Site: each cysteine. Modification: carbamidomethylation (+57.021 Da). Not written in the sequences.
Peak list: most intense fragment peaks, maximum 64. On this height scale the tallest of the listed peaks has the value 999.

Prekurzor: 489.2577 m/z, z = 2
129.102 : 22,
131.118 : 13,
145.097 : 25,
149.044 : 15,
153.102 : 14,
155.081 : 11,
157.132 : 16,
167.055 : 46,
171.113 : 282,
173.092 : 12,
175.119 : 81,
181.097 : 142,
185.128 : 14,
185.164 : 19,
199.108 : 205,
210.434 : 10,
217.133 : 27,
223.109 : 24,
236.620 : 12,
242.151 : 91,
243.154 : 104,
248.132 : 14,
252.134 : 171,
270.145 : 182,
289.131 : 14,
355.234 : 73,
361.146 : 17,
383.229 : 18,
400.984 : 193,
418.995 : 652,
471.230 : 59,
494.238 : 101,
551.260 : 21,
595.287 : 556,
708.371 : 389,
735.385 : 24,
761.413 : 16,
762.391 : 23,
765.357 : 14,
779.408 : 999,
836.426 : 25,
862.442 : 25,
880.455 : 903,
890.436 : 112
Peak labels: 175.119 -> y1, 494.238 -> y4, 595.287 -> y5, 708.371 -> y6, 779.408 -> y7, 880.455 -> y8, 199.108 -> b2, 270.145 -> b3, 383.229 -> b4, 289.131 -> y2-NH3, 862.442 -> y8-H2O, 181.097 -> b2-H2O, 252.134 -> b3-H2O, 171.113 -> a2, 242.151 -> a3, 355.234 -> a4, 145.097 -> TA-CO internal, 155.081 -> TA-H2O internal, 157.132 -> AI-CO internal, 173.092 -> TA internal, 185.128 -> AI internal
Candidate: PTAITSTMR, 99%
Calculated mass: 976.5012 Da
Precursor mass error: -0.3 ppm
Intensity explained: 75%
Bonds covered: 6 of 8
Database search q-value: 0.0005
Observed mass: 976.501 Da
Order not fixed by the main ion series: S6-M8

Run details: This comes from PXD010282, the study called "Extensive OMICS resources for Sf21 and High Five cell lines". Species in the dataset: Spodoptera frugiperda and Trichoplusia ni. The sample: strain: High Five; material: cells; extract: tryptic peptides, high pH reversed-phase prefractionated; method: MaxQuant Andromeda peak list, HCD FTMS. Digestion: trypsin. The software merged each recognised isotope cluster into one peak at charge 1.